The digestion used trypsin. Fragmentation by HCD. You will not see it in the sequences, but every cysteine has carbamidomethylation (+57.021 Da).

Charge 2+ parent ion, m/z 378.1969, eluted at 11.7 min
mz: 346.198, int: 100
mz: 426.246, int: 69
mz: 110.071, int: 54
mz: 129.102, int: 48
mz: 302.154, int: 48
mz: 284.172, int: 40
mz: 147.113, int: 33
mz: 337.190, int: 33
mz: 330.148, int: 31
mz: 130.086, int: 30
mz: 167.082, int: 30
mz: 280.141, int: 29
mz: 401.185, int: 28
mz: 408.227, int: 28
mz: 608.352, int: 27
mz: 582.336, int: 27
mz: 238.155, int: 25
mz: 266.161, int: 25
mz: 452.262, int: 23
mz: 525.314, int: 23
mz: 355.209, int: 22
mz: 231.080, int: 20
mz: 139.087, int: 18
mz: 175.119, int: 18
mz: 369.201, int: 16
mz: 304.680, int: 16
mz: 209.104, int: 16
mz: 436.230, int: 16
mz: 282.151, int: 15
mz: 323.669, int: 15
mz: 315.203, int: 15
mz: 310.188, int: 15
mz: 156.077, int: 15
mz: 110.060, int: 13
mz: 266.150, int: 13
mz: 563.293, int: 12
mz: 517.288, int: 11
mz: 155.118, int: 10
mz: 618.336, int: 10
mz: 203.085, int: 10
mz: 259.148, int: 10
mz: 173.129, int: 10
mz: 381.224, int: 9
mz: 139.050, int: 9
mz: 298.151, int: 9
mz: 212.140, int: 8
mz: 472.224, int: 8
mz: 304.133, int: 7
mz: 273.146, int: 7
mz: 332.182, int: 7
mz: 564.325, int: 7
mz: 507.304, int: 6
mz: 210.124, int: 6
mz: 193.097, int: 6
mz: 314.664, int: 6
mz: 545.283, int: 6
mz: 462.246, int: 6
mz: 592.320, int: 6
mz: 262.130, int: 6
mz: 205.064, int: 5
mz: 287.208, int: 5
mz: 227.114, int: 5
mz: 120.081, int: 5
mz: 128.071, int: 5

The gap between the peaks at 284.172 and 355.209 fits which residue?
gap=71.037; residue=alanine (A); residue mass=71.037

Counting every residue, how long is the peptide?
The peptide has 7 residues.

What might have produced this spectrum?
(ac)-MGVAAHK
Estimated probability: 0.99

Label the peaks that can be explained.
110.071: H immonium | 129.102: y1-H2O | 130.086: y1-NH3 | 147.113: y1 | 203.085: a2 | 231.080: b2 | 266.161: y2-H2O | 280.141: int. AAH | 284.172: y2 | 302.154: a3 | 330.148: b3 | 355.209: y3 | 401.185: b4 | 426.246: y4 | 472.224: b5 | 525.314: y5 | 582.336: y6

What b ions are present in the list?
b2, b3, b4 and b5.

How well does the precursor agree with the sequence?
Calculated m/z: 378.1971; error: -0.5 ppm.

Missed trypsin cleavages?
It has none.